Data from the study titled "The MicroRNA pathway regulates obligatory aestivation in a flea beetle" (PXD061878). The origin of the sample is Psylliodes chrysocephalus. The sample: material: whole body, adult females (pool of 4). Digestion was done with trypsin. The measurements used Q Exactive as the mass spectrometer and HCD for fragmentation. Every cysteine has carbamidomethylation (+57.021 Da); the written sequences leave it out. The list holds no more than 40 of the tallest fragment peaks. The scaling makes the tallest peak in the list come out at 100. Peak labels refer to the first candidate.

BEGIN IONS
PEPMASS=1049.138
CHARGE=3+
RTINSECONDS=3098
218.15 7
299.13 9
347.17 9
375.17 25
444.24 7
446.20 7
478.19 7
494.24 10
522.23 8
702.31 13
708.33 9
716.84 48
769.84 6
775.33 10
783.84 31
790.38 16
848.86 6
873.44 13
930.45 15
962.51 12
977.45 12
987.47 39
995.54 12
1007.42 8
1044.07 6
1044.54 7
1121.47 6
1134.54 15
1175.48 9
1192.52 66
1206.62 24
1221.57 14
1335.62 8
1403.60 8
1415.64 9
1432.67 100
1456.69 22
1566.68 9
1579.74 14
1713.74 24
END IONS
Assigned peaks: {"y2": 218.15, "int PNS": 299.13, "int PNY": 375.17, "int APNY": 446.20, "y10 2+": 494.24, "int PNYF": 522.23, "b14 2+": 702.31, "y14-NH3 2+": 708.33, "y14 2+": 716.84, "b15-NH3 2+": 775.33, "b15 2+": 783.84, "y15 2+": 790.38, "b16-NH3 2+": 848.86, "y8": 873.44, "y9": 930.45, "y18 2+": 977.45, "y10": 987.47, "b9": 1007.42, "b11": 1121.47, "y11": 1134.54, "b12-NH3": 1175.48, "b12": 1192.52, "y12": 1221.57, "y13": 1335.62, "b14": 1403.60, "y14-NH3": 1415.64, "y14": 1432.67, "b15": 1566.68, "y15": 1579.74, "b16": 1713.74}
First choice: DGPMNIHNQGGAPNYFPNSFGGPQSDEVAK (confidence 0.90)
Formula: C136H197N39O46S; Monoisotopic mass: 3144.3996 Da; Cleavages seen: 13 of 29; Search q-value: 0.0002; Source protein: Catalase (PSYICH_LOCUS2330, A0A9P0CCJ7); Organism: Psylliodes chrysocephalus; Residues the ladder does not order: D1-Q9, P13-N14, P23-V28, A29-K30